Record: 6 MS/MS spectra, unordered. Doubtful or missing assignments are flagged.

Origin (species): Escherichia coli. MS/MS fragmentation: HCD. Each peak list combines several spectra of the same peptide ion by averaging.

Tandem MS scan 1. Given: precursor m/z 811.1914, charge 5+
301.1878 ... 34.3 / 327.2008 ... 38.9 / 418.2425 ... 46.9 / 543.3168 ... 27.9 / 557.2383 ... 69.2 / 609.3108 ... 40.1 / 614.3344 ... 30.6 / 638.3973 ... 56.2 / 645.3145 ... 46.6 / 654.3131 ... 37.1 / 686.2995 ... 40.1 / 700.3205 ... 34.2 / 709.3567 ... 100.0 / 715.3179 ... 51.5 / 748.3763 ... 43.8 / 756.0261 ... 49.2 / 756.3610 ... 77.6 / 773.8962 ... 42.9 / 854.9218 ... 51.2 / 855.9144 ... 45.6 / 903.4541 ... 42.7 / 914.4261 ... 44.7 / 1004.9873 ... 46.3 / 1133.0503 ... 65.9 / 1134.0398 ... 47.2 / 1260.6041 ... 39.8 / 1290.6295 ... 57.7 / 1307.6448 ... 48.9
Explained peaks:
418.2425	y3+
609.3108	y10++
709.3567	y12++
854.9218	y14++
1133.0503	y19++
327.2008	b3+
686.2995	b12++
903.4541	y15-H2O++
557.2383	internal PC(cam)AID
First choice: VNLIGEHTDYNDGFVLPC(cam)AIDYQTVISC(cam)APRDDRK
Certainty: 60%
Lower-ranked matches: another sequence or form (prob. 40%)

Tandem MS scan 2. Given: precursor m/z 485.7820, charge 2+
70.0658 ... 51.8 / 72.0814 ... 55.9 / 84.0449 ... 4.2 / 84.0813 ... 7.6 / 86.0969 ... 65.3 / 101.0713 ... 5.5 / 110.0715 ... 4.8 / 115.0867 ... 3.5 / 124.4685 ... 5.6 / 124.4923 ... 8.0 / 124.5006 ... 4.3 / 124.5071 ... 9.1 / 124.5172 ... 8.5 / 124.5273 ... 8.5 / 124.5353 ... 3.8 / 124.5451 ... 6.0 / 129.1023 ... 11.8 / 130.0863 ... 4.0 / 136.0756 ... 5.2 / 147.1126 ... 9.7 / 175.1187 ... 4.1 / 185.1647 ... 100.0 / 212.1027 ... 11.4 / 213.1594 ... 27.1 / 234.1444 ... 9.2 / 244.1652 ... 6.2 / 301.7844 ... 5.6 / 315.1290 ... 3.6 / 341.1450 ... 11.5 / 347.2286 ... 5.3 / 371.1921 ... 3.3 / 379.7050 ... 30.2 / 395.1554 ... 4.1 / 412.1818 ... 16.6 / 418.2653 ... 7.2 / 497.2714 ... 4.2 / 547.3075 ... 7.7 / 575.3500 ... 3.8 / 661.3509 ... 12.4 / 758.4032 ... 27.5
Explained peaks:
147.1126	y1+
234.1444	y2+
347.2286	y3+
418.2653	y4+
547.3075	y5+
661.3509	y6+
758.4032	y7+
379.7050	y7++
213.1594	b2+
129.1023	y1-H2O+
130.0863	y1-NH3+
371.1921	y7-NH3++
185.1647	a2+
212.1027	internal PN
315.1290	internal NEA
341.1450	internal PNE
412.1818	internal PNEA
70.0658	imm(P)
72.0814	imm(V)
84.0449	imm(E-H2O)
84.0813	imm(K-NH3)
86.0969	imm(L/I)
First choice: VLPNEALSK
Certainty: 99%
Mods: none
Molecular formula: C43H75N11O14
Calculated mass: 969.5495 Da
Protein match: D-methionine-binding lipoprotein MetQ (metQ, P28635)
Residues whose order the peaks leave open: V1-L2

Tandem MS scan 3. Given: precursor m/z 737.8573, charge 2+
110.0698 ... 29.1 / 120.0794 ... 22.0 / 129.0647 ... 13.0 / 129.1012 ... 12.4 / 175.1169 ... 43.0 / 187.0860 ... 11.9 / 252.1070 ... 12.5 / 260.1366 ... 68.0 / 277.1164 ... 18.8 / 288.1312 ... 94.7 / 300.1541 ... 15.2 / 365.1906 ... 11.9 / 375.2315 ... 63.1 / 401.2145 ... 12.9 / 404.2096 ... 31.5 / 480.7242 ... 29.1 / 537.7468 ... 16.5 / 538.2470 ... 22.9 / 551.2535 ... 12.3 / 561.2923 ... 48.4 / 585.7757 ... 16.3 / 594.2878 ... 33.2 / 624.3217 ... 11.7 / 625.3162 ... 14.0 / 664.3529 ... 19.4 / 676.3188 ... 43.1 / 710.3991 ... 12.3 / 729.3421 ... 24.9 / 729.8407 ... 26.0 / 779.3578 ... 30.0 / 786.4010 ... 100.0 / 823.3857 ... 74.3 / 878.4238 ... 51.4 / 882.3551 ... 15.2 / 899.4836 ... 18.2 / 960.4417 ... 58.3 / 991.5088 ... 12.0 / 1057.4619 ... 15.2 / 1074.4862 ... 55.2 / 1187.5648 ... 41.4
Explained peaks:
175.1169	y1+
375.2315	y3+
561.2923	y5+
676.3188	y6+
823.3857	y7+
960.4417	y8+
480.7242	y8++
1074.4862	y9+
537.7468	y9++
1187.5648	y10+
594.2878	y10++
288.1312	b2+
401.2145	b3+
1057.4619	y9-NH3+
585.7757	y10-NH3++
260.1366	a2+
729.3421	parent-NH3++
252.1070	internal NH
365.1906	internal LNH
110.0698	imm(H)
120.0794	imm(F)
729.8407	parent-NH3++ iso1
First choice: TWLNHFDADSLR
Certainty: 99%
Mods: none
Molecular formula: C66H95N19O20
Calculated mass: 1473.7001 Da
Protein match: Methionine--tRNA ligase (metG, P00959)
Residues whose order the peaks leave open: T1-W2, A8-D9, S10-L11

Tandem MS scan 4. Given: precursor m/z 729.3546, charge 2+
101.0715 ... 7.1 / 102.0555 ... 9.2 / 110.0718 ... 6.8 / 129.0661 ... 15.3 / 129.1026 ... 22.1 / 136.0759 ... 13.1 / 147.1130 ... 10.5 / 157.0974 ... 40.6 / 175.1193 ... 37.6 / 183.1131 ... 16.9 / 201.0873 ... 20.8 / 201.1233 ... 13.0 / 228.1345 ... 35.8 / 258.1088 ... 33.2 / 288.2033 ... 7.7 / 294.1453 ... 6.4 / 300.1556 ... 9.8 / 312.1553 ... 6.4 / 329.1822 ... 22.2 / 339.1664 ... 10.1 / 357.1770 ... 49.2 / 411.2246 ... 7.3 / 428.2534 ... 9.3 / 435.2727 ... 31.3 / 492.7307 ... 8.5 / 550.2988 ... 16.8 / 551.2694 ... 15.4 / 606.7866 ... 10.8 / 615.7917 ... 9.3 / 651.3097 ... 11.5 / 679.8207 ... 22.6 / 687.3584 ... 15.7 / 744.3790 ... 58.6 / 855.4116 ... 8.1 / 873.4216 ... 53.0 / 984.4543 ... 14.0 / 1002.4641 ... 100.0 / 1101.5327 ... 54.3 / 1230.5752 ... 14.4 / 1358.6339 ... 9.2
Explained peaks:
175.1193	y1+
288.2033	y2+
435.2727	y3+
550.2988	y4+
687.3584	y5+
744.3790	y6+
873.4216	y7+
1002.4641	y8+
1101.5327	y9+
551.2694	y9++
1230.5752	y10+
615.7917	y10++
651.3097	y11++
1358.6339	y12+
679.8207	y12++
157.0974	b2+
228.1345	b3+
357.1770	b4+
855.4116	y7-H2O+
984.4543	y8-H2O+
492.7307	y8-H2O++
606.7866	y10-H2O++
339.1664	b4-H2O+
129.1026	a2+
329.1822	a4+
101.0715	internal GA-CO
129.0661	internal GA
201.0873	internal AE
258.1088	internal GAE
300.1556	internal AEV
102.0555	imm(E)
110.0718	imm(H)
First choice: VGAEVEEGHDFIR
Certainty: 99%
Mods: none
Molecular formula: C63H96N18O22
Calculated mass: 1456.6947 Da
Residues whose order the peaks leave open: none

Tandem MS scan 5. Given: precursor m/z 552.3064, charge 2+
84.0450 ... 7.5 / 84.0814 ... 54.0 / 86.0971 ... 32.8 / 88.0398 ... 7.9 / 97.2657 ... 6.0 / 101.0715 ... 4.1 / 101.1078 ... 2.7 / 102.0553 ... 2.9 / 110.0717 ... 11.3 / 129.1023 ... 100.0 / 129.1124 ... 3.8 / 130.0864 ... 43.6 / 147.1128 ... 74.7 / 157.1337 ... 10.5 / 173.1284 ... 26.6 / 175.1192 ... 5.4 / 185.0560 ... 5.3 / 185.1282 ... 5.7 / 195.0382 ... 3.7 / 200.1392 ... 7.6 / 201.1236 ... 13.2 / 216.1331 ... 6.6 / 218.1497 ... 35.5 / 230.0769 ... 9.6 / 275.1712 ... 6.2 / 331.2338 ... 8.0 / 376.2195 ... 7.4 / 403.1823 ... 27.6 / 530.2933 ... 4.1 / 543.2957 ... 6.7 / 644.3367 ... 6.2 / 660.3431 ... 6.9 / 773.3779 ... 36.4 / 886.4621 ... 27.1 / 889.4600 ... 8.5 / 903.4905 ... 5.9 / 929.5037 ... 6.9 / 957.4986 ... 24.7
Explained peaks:
147.1128	y1+
218.1497	y2+
331.2338	y3+
903.4905	y8+
201.1236	b2+
644.3367	b6+
773.3779	b7+
886.4621	b8+
957.4986	b9+
129.1023	y1-H2O+
130.0864	y1-NH3+
200.1392	y2-H2O+
173.1284	a2+
929.5037	a9+
543.2957	parent-H2O++
157.1337	internal LA-CO
185.1282	internal LA
84.0450	imm(E-H2O)
84.0814	imm(K-NH3)
86.0971	imm(L/I)
101.1078	imm(K)
102.0553	imm(E)
129.1124	imm(R)
First choice: TVSRAEELAK
Certainty: 99%
Mods: none
Molecular formula: C46H82N14O17
Calculated mass: 1102.5982 Da
Protein match: Shikimate dehydrogenase (NADP(+)) (aroE, P15770)
Residues whose order the peaks leave open: T1-V2, S3-E6

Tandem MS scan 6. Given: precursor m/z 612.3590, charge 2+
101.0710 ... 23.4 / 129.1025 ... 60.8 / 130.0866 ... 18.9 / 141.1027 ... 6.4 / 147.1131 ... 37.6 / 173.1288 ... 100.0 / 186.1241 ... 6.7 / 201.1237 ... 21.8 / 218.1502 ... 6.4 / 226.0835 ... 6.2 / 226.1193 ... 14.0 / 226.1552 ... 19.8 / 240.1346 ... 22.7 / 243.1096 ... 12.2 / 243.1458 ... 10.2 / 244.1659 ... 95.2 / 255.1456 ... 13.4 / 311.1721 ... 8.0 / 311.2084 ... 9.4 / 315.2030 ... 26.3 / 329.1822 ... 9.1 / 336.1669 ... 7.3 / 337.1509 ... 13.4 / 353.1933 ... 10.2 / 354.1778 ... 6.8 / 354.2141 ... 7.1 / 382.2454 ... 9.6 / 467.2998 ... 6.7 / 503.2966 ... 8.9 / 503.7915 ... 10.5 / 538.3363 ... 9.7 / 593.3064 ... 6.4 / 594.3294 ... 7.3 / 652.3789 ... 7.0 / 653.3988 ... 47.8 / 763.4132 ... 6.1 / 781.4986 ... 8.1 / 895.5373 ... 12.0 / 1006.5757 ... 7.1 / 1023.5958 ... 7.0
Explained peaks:
147.1131	y1+
244.1659	y2+
315.2030	y3+
653.3988	y7+
781.4986	y8+
895.5373	y9+
1023.5958	y10+
201.1237	b2+
329.1822	b3+
129.1025	y1-H2O+
130.0866	y1-NH3+
226.1552	y2-H2O+
1006.5757	y10-NH3+
503.7915	y10-NH3++
311.1721	b3-H2O+
173.1288	a2+
240.1346	internal PAA
243.1096	internal QN
243.1458	internal NK
101.0710	imm(Q)
First choice: TVQNKPAAVAPK
Certainty: 99%
Mods: none
Molecular formula: C54H94N16O16
Calculated mass: 1222.7034 Da
Residues whose order the peaks leave open: T1-V2, P6-V9